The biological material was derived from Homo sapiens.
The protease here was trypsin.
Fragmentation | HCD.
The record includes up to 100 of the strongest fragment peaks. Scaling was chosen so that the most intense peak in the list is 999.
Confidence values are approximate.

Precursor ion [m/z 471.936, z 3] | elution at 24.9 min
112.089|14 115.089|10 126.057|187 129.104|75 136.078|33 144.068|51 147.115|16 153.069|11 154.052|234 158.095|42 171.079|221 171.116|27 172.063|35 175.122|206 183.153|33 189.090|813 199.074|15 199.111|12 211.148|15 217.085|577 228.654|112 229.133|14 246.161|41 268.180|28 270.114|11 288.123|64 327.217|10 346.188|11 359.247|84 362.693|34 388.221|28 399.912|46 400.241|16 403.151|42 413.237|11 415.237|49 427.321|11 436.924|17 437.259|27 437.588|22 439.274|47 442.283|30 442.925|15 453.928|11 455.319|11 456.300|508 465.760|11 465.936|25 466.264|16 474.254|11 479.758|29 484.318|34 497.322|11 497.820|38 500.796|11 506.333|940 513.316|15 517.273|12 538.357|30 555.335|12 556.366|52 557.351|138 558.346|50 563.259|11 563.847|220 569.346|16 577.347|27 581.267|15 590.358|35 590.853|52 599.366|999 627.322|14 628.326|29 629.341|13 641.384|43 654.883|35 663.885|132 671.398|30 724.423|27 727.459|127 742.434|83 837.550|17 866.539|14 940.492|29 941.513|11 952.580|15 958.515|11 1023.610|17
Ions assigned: 175.122 is y1, 246.161 is y2, 359.247 is y3, 456.300 is y4, 228.654 is y4 2+, 557.351 is y5, 727.459 is y7, 442.283 is y8 2+, 506.333 is y9 2+, 563.847 is y10 2+, 599.366 is y11 2+, 399.912 is y11 3+, 663.885 is y12 2+, 442.925 is y12 3+, 217.085 is b2, 288.123 is b3, 403.151 is b4, 958.515 is b9, 479.758 is b9 2+, 158.095 is y1-NH3, 229.133 is y2-NH3, 439.274 is y4-NH3, 866.539 is y8-NH3, 497.322 is y9-H2O 2+, 497.820 is y9-NH3 2+, 555.335 is y10-NH3 2+, 590.358 is y11-H2O 2+, 590.853 is y11-NH3 2+, 654.883 is y12-H2O 2+, 199.074 is b2-H2O, 270.114 is b3-H2O, 940.492 is b9-H2O, 189.090 is a2, 465.936 is precursor-H2O 3+, 466.264 is precursor-NH3 3+, 171.116 is int GL, 183.153 is int PL-CO, 199.111 is int TP, 211.148 is int PL, 327.217 is int RGL, 455.319 is int KRGL, 112.089 is immonium R-NH3
Proposed peptide: SEADKRGLTPLAR
Conf.: confident, 99%
Other contenders: nothing close
Elemental formula: C59H104N20O20
Explained intensity: 77%
Species: Homo sapiens
Precursor neutral mass: 1412.786 Da